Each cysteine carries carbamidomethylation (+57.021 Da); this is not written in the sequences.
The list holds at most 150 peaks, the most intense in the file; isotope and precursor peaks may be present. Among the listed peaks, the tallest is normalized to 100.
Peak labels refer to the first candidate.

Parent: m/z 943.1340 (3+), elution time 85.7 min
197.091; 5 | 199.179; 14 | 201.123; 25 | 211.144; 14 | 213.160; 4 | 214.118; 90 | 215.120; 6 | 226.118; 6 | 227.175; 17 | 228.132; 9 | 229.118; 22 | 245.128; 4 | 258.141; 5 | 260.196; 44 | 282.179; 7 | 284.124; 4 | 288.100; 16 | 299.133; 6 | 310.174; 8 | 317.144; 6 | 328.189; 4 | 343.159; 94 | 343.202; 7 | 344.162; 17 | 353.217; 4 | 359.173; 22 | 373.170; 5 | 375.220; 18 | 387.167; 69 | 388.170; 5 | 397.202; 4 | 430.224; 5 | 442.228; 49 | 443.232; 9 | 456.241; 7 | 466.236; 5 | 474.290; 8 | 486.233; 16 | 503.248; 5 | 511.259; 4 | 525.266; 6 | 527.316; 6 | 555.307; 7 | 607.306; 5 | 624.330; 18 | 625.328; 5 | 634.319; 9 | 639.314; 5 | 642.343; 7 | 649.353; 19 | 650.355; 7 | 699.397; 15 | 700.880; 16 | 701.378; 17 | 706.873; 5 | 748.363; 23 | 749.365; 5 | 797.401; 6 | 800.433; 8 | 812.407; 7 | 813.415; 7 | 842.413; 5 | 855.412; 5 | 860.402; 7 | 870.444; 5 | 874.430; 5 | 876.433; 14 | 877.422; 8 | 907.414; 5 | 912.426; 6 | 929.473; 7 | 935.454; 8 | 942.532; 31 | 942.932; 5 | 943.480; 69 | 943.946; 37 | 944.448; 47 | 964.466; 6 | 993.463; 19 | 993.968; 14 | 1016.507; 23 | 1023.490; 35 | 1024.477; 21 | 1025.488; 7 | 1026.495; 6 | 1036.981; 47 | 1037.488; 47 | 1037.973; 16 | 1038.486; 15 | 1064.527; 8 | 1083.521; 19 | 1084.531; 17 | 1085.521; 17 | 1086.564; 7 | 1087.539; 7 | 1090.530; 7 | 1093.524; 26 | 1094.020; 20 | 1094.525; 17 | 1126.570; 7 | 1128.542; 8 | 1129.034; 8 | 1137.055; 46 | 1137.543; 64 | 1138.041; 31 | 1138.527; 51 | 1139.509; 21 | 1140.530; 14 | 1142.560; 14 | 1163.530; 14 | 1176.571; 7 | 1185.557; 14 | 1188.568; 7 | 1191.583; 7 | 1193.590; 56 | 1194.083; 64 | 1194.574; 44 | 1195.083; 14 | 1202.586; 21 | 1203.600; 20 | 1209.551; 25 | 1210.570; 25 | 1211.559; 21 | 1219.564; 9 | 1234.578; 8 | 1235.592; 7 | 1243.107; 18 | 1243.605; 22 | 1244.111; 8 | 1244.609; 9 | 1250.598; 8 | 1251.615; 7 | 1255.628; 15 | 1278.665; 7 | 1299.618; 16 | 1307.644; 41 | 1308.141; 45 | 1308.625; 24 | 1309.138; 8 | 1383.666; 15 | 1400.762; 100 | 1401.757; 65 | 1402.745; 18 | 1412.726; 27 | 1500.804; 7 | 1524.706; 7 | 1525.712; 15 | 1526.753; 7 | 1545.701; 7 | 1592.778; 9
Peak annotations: no assignments
Leading candidate: unidentified
Observed mass: 2826.380 Da

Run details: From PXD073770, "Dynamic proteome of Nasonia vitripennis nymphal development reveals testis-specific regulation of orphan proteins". Origin (species): Nasonia vitripennis. Proteins were digested with trypsin. Instrument used: Q Exactive HF.